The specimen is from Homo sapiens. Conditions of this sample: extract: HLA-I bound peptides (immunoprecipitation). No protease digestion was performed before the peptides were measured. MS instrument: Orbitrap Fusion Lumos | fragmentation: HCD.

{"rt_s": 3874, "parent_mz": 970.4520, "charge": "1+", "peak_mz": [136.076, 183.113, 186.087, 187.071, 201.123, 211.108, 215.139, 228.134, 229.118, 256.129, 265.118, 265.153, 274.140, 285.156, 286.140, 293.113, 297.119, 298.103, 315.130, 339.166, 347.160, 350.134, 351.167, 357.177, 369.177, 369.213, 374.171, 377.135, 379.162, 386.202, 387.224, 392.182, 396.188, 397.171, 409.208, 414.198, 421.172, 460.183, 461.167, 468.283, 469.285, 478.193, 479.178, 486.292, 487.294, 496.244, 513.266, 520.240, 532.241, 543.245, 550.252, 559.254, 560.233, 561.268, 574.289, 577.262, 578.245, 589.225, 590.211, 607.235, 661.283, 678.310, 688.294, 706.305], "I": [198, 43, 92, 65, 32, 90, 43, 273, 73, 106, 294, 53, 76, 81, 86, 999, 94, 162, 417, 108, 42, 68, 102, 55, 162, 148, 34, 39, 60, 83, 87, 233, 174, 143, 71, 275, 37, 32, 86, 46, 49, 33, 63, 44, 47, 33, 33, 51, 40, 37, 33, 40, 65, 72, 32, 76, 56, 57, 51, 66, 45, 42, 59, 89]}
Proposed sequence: YEVQGEVF
Chance of being right: 99%
Not ruled out: none in contention
Error: +0.4 ppm; Matched intensity: 52%; Backbone bonds with an ion: 5 of 7; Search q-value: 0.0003; From protein: C-reactive protein (CRP, P02741); Residues: 210-217
Explained peaks: 136.076: immonium Y, 265.118: a2, 265.153: y2, 285.156: int VQG, 286.140: int GEV, 293.113: b2, 297.119: int QGE-H2O, 315.130: int QGE, 339.166: int EVQ-H2O, 357.177: int EVQ, 392.182: b3, 414.198: int EVQG, 520.240: b4, 559.254: b5-H2O, 560.233: b5-NH3, 561.268: y5-H2O, 577.262: b5, 678.310: a6, 688.294: b6-H2O, 706.305: b6